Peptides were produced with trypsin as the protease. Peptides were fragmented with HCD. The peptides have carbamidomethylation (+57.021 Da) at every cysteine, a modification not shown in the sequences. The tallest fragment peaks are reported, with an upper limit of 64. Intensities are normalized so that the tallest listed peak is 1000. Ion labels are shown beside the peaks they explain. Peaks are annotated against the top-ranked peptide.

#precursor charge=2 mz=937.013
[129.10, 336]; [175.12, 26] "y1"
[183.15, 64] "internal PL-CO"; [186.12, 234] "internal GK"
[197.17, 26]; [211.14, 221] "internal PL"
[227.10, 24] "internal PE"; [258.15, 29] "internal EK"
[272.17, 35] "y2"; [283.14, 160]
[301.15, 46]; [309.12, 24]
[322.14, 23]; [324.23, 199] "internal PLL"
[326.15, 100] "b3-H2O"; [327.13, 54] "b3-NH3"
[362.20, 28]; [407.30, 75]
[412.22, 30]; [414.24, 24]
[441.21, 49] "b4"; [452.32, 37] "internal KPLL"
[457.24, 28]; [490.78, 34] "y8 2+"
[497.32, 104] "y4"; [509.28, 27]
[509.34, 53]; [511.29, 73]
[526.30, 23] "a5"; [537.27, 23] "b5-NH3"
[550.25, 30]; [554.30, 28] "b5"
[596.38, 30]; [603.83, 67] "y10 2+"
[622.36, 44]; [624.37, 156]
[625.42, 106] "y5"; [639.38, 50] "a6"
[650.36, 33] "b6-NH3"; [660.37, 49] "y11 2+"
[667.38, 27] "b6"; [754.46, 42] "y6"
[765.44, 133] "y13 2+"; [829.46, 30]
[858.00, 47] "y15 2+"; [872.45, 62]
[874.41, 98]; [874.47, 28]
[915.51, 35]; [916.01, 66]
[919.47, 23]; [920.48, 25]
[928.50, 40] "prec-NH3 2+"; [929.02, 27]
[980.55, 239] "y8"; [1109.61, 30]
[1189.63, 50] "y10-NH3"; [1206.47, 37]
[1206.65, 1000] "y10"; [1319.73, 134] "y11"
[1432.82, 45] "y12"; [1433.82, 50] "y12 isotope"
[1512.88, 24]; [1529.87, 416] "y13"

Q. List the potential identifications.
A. [Carbamyl]-DGKPLLPEPEEKPKPR [0.99]

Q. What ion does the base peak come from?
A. The peak at m/z 1206.65 comes from y10, that is, the last 10 residues (PEPEEKPKPR), charge 1+.

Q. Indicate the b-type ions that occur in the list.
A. b4, b5 and b6.